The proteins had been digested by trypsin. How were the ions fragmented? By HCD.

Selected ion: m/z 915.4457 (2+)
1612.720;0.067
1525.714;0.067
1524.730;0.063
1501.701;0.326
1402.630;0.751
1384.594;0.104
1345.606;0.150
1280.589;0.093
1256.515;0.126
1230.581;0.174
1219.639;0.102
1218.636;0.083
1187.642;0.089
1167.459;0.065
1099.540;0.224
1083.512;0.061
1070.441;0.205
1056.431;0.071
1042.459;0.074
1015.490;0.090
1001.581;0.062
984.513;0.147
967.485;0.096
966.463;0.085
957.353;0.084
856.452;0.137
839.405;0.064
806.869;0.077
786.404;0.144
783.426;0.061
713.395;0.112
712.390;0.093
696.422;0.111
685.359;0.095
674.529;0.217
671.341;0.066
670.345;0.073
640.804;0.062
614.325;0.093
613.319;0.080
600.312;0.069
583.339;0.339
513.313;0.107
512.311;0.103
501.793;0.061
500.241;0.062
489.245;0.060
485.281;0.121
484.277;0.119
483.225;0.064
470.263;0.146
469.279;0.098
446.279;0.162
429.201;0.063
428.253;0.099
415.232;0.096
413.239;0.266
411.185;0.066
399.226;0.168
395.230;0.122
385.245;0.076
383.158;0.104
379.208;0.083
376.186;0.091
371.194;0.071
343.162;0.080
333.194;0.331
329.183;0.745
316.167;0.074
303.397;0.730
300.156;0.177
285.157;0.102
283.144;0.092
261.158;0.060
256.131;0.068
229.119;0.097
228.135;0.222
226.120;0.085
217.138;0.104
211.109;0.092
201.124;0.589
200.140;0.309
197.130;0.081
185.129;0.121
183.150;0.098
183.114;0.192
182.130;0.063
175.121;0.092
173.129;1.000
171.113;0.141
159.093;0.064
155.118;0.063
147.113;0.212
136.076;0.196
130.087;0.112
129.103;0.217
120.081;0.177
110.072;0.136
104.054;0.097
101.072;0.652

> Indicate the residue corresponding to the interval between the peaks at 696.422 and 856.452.
Here the gap is 160.030, a match for cysteine (C) with carbamidomethylation with its residue mass of 160.031.

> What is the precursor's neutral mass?
1828.877 Da, which is the difference m/z − 1.00728 multiplied by 2.

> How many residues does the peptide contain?
Residues: 15.

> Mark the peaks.
147.113 (y1), 333.194 (y2), 446.279 (y3), 583.339 (y4), 696.422 (y5), 856.452 (y6), 984.513 (y7), 1099.540 (y8), 1230.581 (y9), 1345.606 (y10), 1402.630 (y11), 1501.701 (y12), 201.124 (b2), 329.183 (b3), 428.253 (b4), 1384.594 (b12), 129.103 (y1-18), 130.087 (y1-17), 316.167 (y2-17), 967.485 (y7-17), 1612.720 (y13-17), 806.869 (y13-17^2), 183.114 (b2-18), 173.129 (a2), 200.140 (internal VQ-28), 228.135 (internal VQ), 285.157 (internal QVG), 411.185 (internal C[Carbamidomethyl]LH), 101.072 (immonium Q), 104.054 (immonium M), 110.072 (immonium H), 159.093 (immonium W)

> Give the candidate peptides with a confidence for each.
TVQVGDMDQC[Carbamidomethyl]LHLWK (confident, 99%)

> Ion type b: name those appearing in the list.
b2, b3, b4 and b12.

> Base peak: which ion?
That peak, m/z 173.129, is a2: the first 2 residues (TV), charge 1+, minus CO.

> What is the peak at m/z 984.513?
The signal at m/z 984.513 corresponds to y7, namely the last 7 residues (QCLHLWK), charge 1+.